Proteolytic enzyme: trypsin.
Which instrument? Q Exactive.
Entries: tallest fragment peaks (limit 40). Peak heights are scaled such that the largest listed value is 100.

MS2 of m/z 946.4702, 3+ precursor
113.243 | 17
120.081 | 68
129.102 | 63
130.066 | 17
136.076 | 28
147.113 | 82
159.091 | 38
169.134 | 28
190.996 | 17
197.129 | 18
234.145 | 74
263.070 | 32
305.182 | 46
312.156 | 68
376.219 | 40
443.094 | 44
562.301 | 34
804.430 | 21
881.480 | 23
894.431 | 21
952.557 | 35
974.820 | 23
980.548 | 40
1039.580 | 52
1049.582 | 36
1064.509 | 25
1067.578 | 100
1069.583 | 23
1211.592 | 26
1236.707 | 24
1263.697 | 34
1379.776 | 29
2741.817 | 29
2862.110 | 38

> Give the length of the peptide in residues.
25 amino acid residues.

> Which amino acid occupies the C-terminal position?
K, that is, lysine.

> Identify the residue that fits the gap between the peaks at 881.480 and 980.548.
The difference is 99.068, which corresponds to valine (V), residue mass 99.068.

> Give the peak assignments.
y_1 at 147.113, y_2 at 234.145, y_3 at 305.182, y_4 at 376.219, y_5 at 562.301, y_7 at 804.430, y_9 at 1064.509, y_10 at 1211.592, b_8 at 881.480, b_9 at 980.548, b_10 at 1067.578, b_12 at 1263.697, y_1-H2O at 129.102, b_10-H2O at 1049.582, a_9 at 952.557, int. PV-CO at 169.134, int. PV at 197.129, int. DM(ox) at 263.070, int. PVD at 312.156, imm F at 120.081, imm W at 159.091

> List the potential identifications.
LGVQRPETVSPVDM(ox)TFMEELWAASK [0.98]

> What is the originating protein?
N-acetylglucosamine-6-phosphate deacetylase (nagA, A0A0B7H168, Treponema phagedenis), residues 145 to 169.